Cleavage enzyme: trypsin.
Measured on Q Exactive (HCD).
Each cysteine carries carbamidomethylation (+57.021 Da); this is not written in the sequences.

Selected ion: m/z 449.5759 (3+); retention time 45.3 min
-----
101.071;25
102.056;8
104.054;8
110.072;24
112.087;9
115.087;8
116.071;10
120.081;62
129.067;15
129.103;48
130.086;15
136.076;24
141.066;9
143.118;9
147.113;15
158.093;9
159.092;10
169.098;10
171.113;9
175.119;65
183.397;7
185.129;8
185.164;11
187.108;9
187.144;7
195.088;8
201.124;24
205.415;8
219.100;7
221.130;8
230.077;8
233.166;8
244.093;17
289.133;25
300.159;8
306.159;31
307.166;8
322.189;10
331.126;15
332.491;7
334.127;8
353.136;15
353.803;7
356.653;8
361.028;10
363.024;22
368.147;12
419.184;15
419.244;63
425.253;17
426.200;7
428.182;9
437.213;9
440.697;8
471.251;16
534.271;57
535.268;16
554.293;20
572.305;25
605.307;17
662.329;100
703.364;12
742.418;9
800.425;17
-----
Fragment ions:
| m/z | ion |
|---|---|
| 175.119 | y1 |
| 306.159 | y2 |
| 419.244 | y3 |
| 534.271 | y4 |
| 605.307 | y5 |
| 662.329 | y6 |
| 471.251 | b4 |
| 572.305 | b5 |
| 158.093 | y1-NH3 |
| 289.133 | y2-NH3 |
| 554.293 | b5-H2O |
| 244.093 | internal-GAD |
| 331.126 | internal-NDT |
| 104.054 | imm M |
| 112.087 | imm R-NH3 |
Plausible peptides:
1) KINDTLGADIMR | 0.99
Theoretical neutral mass: 1345.7024 Da | Cleavages seen: 8 of 11 | Order taken from the database: K1-D4